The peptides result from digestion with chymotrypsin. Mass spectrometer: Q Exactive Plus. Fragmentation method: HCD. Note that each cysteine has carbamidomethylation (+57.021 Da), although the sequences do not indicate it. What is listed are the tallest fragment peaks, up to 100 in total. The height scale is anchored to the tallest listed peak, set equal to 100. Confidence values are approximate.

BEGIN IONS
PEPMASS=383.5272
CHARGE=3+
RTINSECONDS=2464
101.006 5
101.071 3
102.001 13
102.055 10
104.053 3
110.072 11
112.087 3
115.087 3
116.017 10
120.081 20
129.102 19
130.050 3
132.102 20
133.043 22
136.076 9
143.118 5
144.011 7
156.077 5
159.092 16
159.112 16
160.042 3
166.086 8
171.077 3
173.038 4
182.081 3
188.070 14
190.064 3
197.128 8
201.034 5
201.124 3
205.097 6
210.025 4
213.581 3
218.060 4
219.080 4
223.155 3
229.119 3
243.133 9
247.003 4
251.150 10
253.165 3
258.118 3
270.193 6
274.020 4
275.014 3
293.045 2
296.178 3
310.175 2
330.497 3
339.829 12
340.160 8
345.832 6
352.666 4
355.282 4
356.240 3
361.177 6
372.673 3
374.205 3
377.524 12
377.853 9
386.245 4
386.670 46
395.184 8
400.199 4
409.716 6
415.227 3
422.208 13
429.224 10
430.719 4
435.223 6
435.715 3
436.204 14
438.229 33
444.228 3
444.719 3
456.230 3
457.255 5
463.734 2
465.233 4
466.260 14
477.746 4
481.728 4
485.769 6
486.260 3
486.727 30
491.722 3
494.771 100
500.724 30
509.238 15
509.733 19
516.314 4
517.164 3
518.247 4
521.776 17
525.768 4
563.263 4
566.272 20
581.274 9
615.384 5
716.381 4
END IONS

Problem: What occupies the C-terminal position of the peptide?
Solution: That is leucine or isoleucine (L/I).

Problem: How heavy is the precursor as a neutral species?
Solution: 1147.560 Da = 3 × (m/z − 1.00728).

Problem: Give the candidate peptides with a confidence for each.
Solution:
1. CGCRVRVEL (confidence 99%)

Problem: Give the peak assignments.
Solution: {"132.10": "y1", "516.31": "y4", "615.38": "y5", "386.25": "y6++", "466.26": "y7++", "494.77": "y8++", "218.06": "b2", "395.18": "b6++", "444.72": "b7++", "509.24": "b8++", "243.13": "y2-H2O", "457.26": "y7-H2O++", "485.77": "y8-H2O++", "486.26": "y8-NH3++", "517.16": "b4-NH3", "386.67": "b6-NH3++", "435.72": "b7-H2O++", "436.20": "b7-NH3++", "500.72": "b8-NH3++", "133.04": "a1", "190.06": "a2", "377.52": "precursor-H2O+++", "377.85": "precursor-NH3+++", "102.06": "imm(E)", "112.09": "imm(R-NH3)"}

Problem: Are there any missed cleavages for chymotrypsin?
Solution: Zero missed sites.

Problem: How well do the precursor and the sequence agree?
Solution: The expected m/z is 383.5270, making the error +0.6 ppm.

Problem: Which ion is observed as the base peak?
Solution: m/z 494.771 is identified as y8++, representing the last 8 residues (GCRVRVEL), charge 2+.